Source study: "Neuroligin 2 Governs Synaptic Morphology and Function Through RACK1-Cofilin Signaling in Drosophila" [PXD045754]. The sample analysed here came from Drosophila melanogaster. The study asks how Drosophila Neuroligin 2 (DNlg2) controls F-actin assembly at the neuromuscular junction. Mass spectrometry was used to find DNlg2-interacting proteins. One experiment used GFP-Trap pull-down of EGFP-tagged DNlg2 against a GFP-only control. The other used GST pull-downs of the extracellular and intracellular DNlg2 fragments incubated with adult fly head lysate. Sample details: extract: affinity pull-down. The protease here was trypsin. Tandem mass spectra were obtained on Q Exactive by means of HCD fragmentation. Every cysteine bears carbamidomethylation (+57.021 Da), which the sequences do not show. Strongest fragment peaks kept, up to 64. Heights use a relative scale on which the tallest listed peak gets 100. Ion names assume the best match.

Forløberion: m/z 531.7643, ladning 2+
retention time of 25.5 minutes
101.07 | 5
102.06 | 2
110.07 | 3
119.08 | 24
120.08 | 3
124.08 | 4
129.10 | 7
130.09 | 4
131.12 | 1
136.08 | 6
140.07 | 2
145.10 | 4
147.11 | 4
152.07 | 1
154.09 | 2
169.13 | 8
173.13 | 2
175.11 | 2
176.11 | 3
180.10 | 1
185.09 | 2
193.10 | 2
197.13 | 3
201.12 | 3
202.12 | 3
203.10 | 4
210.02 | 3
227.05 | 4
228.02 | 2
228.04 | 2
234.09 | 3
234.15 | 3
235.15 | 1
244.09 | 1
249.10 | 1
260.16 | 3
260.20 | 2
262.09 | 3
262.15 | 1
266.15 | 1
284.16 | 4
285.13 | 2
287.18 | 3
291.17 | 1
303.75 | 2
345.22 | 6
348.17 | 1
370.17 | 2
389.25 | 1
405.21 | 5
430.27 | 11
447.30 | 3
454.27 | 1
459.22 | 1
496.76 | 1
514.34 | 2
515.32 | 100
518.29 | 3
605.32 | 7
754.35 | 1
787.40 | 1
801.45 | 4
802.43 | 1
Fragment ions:
| m/z | ion |
|---|---|
| 147.11 | y1 +K |
| 234.15 | y2 +S |
| 405.21 | y4 +GN |
| 518.29 | y5 +L |
| 605.32 | y6 +S |
| 801.45 | y8 +PV |
| 262.09 | b2 +TC |
| 129.10 | y1-H2O |
| 130.09 | y1-NH3 |
| 234.09 | a2 |
Top candidate: TCPVSLGNSK (confidence 90%)
Molecular formula: C43H75N13O16S | Calculated mass: 1061.5175 Da | Precursor mass error: -3.3 ppm | Matched intensity: 14% | Backbone bonds with an ion: 6 of 9 | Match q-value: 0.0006 | Protein's organism: Drosophila melanogaster | Precursor neutral mass: 1061.514 Da | Order taken from the database: T1-C2, P3-V4, G7-N8